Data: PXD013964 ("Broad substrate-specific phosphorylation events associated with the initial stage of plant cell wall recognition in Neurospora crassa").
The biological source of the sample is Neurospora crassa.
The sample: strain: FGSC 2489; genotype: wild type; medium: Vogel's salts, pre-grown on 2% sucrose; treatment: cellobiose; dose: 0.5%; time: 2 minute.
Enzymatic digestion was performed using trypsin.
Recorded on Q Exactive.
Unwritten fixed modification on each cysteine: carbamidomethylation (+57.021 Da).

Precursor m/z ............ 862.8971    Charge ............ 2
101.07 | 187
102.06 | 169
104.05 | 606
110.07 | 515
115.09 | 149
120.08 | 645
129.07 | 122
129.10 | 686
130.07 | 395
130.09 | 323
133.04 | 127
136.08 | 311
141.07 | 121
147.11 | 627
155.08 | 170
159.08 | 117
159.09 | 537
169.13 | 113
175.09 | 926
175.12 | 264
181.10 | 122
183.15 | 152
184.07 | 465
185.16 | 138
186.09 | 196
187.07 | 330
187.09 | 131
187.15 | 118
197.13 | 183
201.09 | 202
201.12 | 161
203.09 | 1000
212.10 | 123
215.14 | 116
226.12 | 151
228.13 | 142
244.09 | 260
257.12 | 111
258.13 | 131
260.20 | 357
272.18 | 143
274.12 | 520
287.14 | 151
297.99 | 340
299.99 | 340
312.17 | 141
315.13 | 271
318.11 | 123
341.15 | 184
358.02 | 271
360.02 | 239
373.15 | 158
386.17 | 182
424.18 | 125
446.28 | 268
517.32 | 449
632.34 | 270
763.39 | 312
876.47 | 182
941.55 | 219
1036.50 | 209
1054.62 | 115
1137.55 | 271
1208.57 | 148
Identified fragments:
- int(AG-CO), 101.07
- imm E, 102.06
- imm M, 104.05
- int(AG), 129.07
- y1-H2O+, 129.10
- y1-NH3+, 130.09
- imm C(cam), 133.04
- y1+, 147.11
- int(GE-CO), 159.08
- imm W, 159.09
- a2+, 175.09
- int(AGG), 186.09
- int(GE), 187.07
- int(EA), 201.09
- b2+, 203.09
- int(GGE), 244.09
- int(AAGG), 257.12
- int(AW), 258.13
- y2+, 260.20
- b3+, 274.12
- int(AGGE), 315.13
- int(MDA), 318.11
- int(DAW), 373.15
- y3+, 446.28
- y4+, 517.32
- y5+, 632.34
- y6+, 763.39
- y7+, 876.47
- y8+, 1036.50
- y9+, 1137.55
- y10+, 1208.57
Proposed sequence: MAAGGEATCIMDAWIK [very strong]
Precursor error: +3.7 ppm
Explained intensity: 59%
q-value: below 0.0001
Measured neutral mass: 1723.780 Da
Stretches of unproven order: M1-A2, G4-E6